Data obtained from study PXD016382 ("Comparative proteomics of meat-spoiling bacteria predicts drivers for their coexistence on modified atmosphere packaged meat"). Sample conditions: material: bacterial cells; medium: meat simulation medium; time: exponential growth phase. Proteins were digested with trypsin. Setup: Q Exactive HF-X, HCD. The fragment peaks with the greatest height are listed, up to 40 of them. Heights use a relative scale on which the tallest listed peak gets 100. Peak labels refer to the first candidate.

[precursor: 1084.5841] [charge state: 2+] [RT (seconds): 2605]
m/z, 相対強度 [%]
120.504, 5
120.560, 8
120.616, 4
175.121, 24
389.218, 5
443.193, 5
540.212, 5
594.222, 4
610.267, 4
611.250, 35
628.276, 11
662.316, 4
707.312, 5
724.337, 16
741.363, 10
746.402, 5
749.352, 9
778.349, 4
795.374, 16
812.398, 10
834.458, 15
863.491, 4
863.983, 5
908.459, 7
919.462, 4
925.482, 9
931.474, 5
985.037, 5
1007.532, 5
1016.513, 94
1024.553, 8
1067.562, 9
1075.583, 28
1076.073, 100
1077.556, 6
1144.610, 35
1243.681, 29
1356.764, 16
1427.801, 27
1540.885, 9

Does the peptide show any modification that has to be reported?
No, there is none to report.

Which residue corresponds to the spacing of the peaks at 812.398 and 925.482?
The gap amounts to 113.084; the matching residue is leucine or isoleucine (L/I) at residue mass 113.084.

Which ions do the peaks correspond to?
175.12 is y1, 389.22 is y3, 662.32 is y6, 749.35 is y7, 919.46 is y9, 1016.51 is y10, 1144.61 is y11, 1243.68 is y12, 1356.76 is y13, 1427.80 is y14, 1540.89 is y15, 863.49 is y17++, 985.04 is y19++, 443.19 is b4, 628.28 is b6, 741.36 is b7, 812.40 is b8, 925.48 is b9, 1024.55 is b10, 540.21 is b5-NH3, 610.27 is b6-H2O, 611.25 is b6-NH3, 724.34 is b7-NH3, 795.37 is b8-NH3, 908.46 is b9-NH3, 1007.53 is b10-NH3, 1075.58 is precursor-H2O++, 1076.07 is precursor-NH3++

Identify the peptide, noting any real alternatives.
1. QANENAIAIVKPGISGSEVDR (prob. 99%)

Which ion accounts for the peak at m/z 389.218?
What appears at m/z 389.218 is y3, namely the last 3 residues (VDR), charge 1+.